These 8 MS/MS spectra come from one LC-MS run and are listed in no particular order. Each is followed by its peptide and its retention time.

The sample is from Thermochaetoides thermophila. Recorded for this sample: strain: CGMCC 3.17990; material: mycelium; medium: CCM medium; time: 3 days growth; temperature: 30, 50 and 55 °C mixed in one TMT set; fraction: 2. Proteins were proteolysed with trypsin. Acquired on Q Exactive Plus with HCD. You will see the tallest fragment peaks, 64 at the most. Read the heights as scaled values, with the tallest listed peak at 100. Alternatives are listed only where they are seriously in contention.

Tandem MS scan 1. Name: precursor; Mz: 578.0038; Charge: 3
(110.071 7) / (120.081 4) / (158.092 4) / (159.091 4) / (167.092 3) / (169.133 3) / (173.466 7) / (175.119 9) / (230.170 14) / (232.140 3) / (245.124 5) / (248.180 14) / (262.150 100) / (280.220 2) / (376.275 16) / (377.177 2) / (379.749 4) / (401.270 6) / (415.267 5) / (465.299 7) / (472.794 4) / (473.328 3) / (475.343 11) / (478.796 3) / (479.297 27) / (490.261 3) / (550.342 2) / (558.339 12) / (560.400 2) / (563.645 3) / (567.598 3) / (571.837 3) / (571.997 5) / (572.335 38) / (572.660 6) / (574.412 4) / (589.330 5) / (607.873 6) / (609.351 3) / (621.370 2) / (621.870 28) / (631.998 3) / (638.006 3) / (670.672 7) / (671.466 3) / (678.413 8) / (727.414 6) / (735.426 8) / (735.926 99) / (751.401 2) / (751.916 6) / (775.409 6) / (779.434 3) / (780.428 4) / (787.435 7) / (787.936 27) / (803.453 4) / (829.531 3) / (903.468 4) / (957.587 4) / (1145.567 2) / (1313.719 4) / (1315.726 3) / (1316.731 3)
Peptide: (tmt)-K(tmt)NGAQWVIDSR (confidence 90%)
Explained peaks: 175.12 -> y1 +R, 262.15 -> y2 +S, 377.18 -> y3 +D, 490.26 -> y4 +I, 589.33 -> y5 +V, 775.41 -> y6 +W, 903.47 -> y7 +Q, 1145.57 -> y10 +NGA, 379.75 -> b3²⁺ +(tmt)-K(tmt)NG, 829.53 -> b4 +A, 415.27 -> b4²⁺, 957.59 -> b5 +Q, 479.30 -> b5²⁺, 572.34 -> b6²⁺ +W, 621.87 -> b7²⁺ +V, 678.41 -> b8²⁺ +I, 735.93 -> b9²⁺ +D, 158.09 -> y1-NH3, 245.12 -> y2-NH3, 727.41 -> b9-NH3²⁺, 572.00 -> p-H2O³⁺, 159.09 -> imm(W), 230.17 -> cleaved tag
RT: 17.7 min

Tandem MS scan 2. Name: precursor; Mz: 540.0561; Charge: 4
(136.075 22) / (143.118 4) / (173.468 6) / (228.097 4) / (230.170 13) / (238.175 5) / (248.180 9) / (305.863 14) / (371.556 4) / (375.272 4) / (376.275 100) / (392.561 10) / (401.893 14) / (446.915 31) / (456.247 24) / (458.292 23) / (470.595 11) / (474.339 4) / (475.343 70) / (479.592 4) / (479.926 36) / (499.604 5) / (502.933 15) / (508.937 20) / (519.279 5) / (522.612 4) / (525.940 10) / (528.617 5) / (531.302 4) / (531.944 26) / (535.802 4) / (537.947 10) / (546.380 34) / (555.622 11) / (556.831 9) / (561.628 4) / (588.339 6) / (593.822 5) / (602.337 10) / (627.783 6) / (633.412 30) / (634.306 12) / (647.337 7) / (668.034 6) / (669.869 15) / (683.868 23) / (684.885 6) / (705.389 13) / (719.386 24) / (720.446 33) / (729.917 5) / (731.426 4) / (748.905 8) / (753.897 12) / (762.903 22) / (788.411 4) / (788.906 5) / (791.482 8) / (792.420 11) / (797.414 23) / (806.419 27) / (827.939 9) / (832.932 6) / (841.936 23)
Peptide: (tmt)-RK(tmt)GDQC(cam)YASSAVK(tmt) (confidence 99%)
Explained peaks: 376.28 -> y1 +K(tmt), 475.34 -> y2 +V, 238.18 -> y2²⁺, 546.38 -> y3 +A, 633.41 -> y4 +S, 720.45 -> y5 +S, 791.48 -> y6 +A, 458.29 -> b4²⁺, 305.86 -> b4³⁺, 602.34 -> b6²⁺ +QC(cam), 401.89 -> b6³⁺, 683.87 -> b7²⁺ +Y, 456.25 -> b7³⁺, 719.39 -> b8²⁺ +A, 479.93 -> b8³⁺, 762.90 -> b9²⁺ +S, 508.94 -> b9³⁺, 806.42 -> b10²⁺ +S, 537.95 -> b10³⁺, 841.94 -> b11²⁺ +A, 561.63 -> b11³⁺, 593.82 -> b6-NH3²⁺, 753.90 -> b9-H2O²⁺, 797.41 -> b10-H2O²⁺, 832.93 -> b11-H2O²⁺, 535.80 -> p-NH3⁴⁺, 136.08 -> imm(Y), 230.17 -> cleaved tag
RT: 9.4 min

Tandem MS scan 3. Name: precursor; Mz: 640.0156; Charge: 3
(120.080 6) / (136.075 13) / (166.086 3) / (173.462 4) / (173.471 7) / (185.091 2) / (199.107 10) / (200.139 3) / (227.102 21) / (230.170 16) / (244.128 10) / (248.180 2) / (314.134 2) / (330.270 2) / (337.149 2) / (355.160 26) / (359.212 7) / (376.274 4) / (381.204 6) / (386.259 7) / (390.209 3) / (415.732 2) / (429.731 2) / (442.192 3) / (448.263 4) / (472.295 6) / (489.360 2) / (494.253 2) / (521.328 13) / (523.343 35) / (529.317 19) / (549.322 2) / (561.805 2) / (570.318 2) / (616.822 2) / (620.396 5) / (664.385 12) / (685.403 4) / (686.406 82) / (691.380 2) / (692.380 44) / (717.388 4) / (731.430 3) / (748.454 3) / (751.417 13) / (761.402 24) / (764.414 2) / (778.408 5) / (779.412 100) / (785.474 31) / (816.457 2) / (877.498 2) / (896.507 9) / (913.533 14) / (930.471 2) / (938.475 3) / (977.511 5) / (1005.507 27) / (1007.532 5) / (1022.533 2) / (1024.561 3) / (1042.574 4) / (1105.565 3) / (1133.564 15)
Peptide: (tmt)-ELGYSPEQVYK(tmt)F (confidence 99%)
Explained peaks: 166.09 -> y1 +F, 523.34 -> y2 +K(tmt), 686.41 -> y3 +Y, 785.47 -> y4 +V, 913.53 -> y5 +Q, 1042.57 -> y6 +E, 570.32 -> y7²⁺ +P, 359.21 -> b1 +(tmt)-E, 472.30 -> b2 +L, 529.32 -> b3 +G, 692.38 -> b4 +Y, 779.41 -> b5 +S, 1005.51 -> b7 +PE, 1133.56 -> b8 +Q, 896.51 -> y5-NH3, 1024.56 -> y6-H2O, 561.81 -> y7-NH3²⁺, 761.40 -> b5-H2O, 664.39 -> a4, 751.42 -> a5, 977.51 -> a7, 1105.57 -> a8, 185.09 -> internal-SP, 199.11 -> internal-PE-CO, 227.10 -> internal-PE, 314.13 -> internal-SPE, 337.15 -> internal-PEQ-H2O, 355.16 -> internal-PEQ, 442.19 -> internal-SPEQ, 521.33 -> internal-YK(tmt), 620.40 -> internal-VYK(tmt), 748.45 -> internal-QVYK(tmt), 120.08 -> imm(F), 136.08 -> imm(Y), 230.17 -> cleaved tag
RT: 28.2 min

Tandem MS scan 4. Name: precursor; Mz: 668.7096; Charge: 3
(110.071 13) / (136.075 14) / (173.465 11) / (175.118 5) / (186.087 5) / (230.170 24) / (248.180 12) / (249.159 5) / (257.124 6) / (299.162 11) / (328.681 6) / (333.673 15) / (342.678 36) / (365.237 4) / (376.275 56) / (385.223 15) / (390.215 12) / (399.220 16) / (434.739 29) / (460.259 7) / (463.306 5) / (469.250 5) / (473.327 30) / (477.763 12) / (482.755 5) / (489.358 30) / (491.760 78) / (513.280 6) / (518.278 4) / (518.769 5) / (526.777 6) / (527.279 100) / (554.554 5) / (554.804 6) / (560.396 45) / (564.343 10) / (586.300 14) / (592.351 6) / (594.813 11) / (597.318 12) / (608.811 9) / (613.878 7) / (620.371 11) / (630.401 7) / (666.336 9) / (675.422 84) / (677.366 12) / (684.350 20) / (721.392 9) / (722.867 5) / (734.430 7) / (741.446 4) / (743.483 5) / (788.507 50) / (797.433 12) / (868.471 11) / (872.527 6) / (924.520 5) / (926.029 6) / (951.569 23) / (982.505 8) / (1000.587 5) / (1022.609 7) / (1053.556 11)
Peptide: (tmt)-TEHSIANAYIDAIK(tmt) (confidence 99%)
Explained peaks: 376.28 -> y1 +K(tmt), 489.36 -> y2 +I, 560.40 -> y3 +A, 675.42 -> y4 +D, 788.51 -> y5 +I, 951.57 -> y6 +Y, 1022.61 -> y7 +A, 460.26 -> b2 +(tmt)-TE, 597.32 -> b3 +H, 299.16 -> b3²⁺, 684.35 -> b4 +S, 342.68 -> b4²⁺, 797.43 -> b5 +I, 399.22 -> b5²⁺, 868.47 -> b6 +A, 434.74 -> b6²⁺, 982.51 -> b7 +N, 491.76 -> b7²⁺, 1053.56 -> b8 +A, 527.28 -> b8²⁺, 608.81 -> b9²⁺ +Y, 722.87 -> b11²⁺ +ID, 666.34 -> b4-H2O, 333.67 -> b4-H2O²⁺, 390.22 -> b5-H2O²⁺, 482.76 -> b7-H2O²⁺, 518.28 -> b8-H2O²⁺, 518.77 -> b8-NH3²⁺, 186.09 -> internal-AN, 257.12 -> internal-ANA, 110.07 -> imm(H), 136.08 -> imm(Y), 230.17 -> cleaved tag
RT: 23.4 min

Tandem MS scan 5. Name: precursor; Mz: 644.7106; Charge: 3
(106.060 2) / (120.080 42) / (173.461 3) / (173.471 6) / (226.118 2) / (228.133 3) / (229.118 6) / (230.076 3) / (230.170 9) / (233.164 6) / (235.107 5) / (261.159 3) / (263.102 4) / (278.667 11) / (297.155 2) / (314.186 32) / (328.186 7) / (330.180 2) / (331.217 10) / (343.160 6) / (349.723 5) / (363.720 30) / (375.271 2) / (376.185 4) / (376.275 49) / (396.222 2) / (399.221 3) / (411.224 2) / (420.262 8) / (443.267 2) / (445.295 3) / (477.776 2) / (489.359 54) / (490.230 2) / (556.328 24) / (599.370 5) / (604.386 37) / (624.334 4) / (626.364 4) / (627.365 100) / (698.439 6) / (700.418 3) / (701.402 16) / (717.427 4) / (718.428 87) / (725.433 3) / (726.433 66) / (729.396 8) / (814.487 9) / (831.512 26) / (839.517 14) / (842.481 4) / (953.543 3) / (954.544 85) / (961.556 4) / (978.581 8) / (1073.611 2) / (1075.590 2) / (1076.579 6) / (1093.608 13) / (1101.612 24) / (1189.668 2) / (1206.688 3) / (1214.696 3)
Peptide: (tmt)-TPQAVLDFLNDLK(tmt) (confidence 99%)
Explained peaks: 376.28 -> y1 +K(tmt), 489.36 -> y2 +L, 604.39 -> y3 +D, 718.43 -> y4 +N, 831.51 -> y5 +L, 978.58 -> y6 +F, 1093.61 -> y7 +D, 1206.69 -> y8 +L, 331.22 -> b1 +(tmt)-T, 556.33 -> b3 +PQ, 627.37 -> b4 +A, 726.43 -> b5 +V, 839.52 -> b6 +L, 954.54 -> b7 +D, 1101.61 -> b8 +F, 1214.70 -> b9 +L, 700.42 -> y4-H2O, 701.40 -> y4-NH3, 814.49 -> y5-NH3, 961.56 -> y6-NH3, 1075.59 -> y7-H2O, 1076.58 -> y7-NH3, 1189.67 -> y8-NH3, 599.37 -> a4, 698.44 -> a5, 1073.61 -> a8, 226.12 -> internal-PQ, 228.13 -> internal-LN, 229.12 -> internal-LD, 230.08 -> internal-ND, 233.16 -> internal-FL-CO, 235.11 -> internal-DF-CO, 261.16 -> internal-FL, 263.10 -> internal-DF, 297.16 -> internal-PQA, 328.19 -> internal-VLD, 343.16 -> internal-LND, 376.19 -> internal-LDF, 396.22 -> internal-PQAV, 399.22 -> internal-AVLD, 490.23 -> internal-DFLN, 624.33 -> internal-PQAVLD, 120.08 -> imm(F), 230.17 -> cleaved tag
RT: 36.1 min

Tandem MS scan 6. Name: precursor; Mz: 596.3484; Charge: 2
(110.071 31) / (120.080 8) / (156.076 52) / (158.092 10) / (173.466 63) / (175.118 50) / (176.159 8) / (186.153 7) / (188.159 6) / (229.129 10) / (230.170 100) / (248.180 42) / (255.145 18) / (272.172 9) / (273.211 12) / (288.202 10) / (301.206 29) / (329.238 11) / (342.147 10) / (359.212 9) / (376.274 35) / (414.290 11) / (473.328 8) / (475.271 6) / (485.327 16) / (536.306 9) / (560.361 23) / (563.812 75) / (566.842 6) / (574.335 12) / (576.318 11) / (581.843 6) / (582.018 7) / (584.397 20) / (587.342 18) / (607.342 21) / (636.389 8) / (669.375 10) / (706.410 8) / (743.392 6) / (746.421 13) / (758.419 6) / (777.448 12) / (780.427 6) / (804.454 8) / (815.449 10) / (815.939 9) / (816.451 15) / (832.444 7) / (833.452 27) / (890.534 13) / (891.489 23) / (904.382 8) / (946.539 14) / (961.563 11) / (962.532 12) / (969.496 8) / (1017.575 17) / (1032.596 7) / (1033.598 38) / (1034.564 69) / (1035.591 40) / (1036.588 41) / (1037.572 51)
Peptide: (tmt)-ASSTLGSLAR (confidence 99%)
Explained peaks: 175.12 -> y1 +R, 359.21 -> y7²⁺, 804.45 -> y8 +S, 891.49 -> y9 +S, 301.21 -> b1 +(tmt)-A, 475.27 -> b3 +SS, 576.32 -> b4 +T, 746.42 -> b6 +LG, 833.45 -> b7 +S, 946.54 -> b8 +L, 1017.58 -> b9 +A, 158.09 -> y1-NH3, 229.13 -> y2-NH3, 815.45 -> b7-H2O, 273.21 -> a1, 587.34 -> p-H2O²⁺, 230.17 -> cleaved tag
Likely interfering peptide: (tmt)-AIAVAC(cam)K(tmt) [z=2] - 376.27 -> y1, 414.29 -> b2, 485.33 -> b3, 536.31 -> y2, 584.40 -> b4, 607.34 -> y3, 706.41 -> y4, 777.45 -> y5, 890.53 -> y6
RT: 15.7 min

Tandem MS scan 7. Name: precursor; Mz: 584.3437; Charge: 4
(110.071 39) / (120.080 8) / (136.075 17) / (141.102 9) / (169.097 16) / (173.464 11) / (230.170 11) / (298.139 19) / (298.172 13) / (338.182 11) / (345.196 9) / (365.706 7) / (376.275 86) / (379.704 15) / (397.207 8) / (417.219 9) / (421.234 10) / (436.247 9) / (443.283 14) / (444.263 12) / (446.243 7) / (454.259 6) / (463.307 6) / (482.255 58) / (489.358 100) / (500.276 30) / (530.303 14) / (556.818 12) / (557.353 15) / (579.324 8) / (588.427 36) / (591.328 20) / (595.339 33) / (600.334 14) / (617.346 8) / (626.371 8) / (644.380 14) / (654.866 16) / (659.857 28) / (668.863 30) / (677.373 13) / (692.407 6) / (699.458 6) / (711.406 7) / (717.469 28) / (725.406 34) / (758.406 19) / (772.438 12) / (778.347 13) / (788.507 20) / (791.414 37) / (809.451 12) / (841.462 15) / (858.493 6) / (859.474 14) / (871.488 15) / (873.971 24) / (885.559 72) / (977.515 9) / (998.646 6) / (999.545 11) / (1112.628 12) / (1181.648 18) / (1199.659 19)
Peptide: (tmt)-DHIYLQLSHLPAEVLK(tmt) (confidence 99%)
Explained peaks: 376.28 -> y1 +K(tmt), 489.36 -> y2 +L, 588.43 -> y3 +V, 717.47 -> y4 +E, 788.51 -> y5 +A, 885.56 -> y6 +P, 443.28 -> y6²⁺, 998.65 -> y7 +L, 345.20 -> b1 +(tmt)-D, 482.26 -> b2 +H, 595.34 -> b3 +I, 298.17 -> b3²⁺, 758.41 -> b4 +Y, 379.70 -> b4²⁺, 871.49 -> b5 +L, 436.25 -> b5²⁺, 999.55 -> b6 +Q, 500.28 -> b6²⁺, 1112.63 -> b7 +L, 556.82 -> b7²⁺, 1199.66 -> b8 +S, 600.33 -> b8²⁺, 668.86 -> b9²⁺ +H, 446.24 -> b9³⁺, 725.41 -> b10²⁺ +L, 809.45 -> b12²⁺ +PA, 873.97 -> b13²⁺ +E, 699.46 -> y4-H2O, 1181.65 -> b8-H2O, 591.33 -> b8-H2O²⁺, 659.86 -> b9-H2O²⁺, 454.26 -> a2, 141.10 -> internal-PA-CO, 169.10 -> internal-PA, 298.14 -> internal-PAE, 338.18 -> internal-LSH, 397.21 -> internal-PAEV, 110.07 -> imm(H), 136.08 -> imm(Y), 230.17 -> cleaved tag
RT: 27.5 min

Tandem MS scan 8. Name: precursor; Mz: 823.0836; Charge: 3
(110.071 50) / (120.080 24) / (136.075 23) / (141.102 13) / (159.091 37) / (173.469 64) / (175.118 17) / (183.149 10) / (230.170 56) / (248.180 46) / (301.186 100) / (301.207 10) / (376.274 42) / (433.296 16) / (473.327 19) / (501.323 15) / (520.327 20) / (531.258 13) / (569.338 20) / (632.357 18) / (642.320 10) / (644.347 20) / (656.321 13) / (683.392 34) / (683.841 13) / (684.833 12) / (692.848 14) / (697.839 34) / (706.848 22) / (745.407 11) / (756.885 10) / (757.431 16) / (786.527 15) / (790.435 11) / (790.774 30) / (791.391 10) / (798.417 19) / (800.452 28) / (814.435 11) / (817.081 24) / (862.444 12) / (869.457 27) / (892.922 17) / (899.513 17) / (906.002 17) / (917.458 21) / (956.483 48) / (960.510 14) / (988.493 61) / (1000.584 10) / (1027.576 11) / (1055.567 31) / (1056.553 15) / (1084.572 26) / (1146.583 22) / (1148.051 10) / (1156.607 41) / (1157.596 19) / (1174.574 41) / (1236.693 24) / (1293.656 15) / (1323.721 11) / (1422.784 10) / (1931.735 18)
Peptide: (tmt)-EGDILC(cam)AWHTVSADYSGK(tmt) (confidence 99%)
Explained peaks: 376.27 -> y1 +K(tmt), 433.30 -> y2 +G, 520.33 -> y3 +S, 683.39 -> y4 +Y, 798.42 -> y5 +D, 869.46 -> y6 +A, 956.48 -> y7 +S, 1055.57 -> y8 +V, 1156.61 -> y9 +T, 1293.66 -> y10 +H, 531.26 -> b3 +(tmt)-EGD, 644.35 -> b4 +I, 757.43 -> b5 +L, 917.46 -> b6 +C(cam), 988.49 -> b7 +A, 1174.57 -> b8 +W, 656.32 -> b9²⁺ +H, 706.85 -> b10²⁺ +T, 892.92 -> b14²⁺, 697.84 -> b10-H2O²⁺, 1146.58 -> a8, 817.08 -> p-H2O³⁺, 110.07 -> imm(H), 136.08 -> imm(Y), 159.09 -> imm(W), 230.17 -> cleaved tag
RT: 29.8 min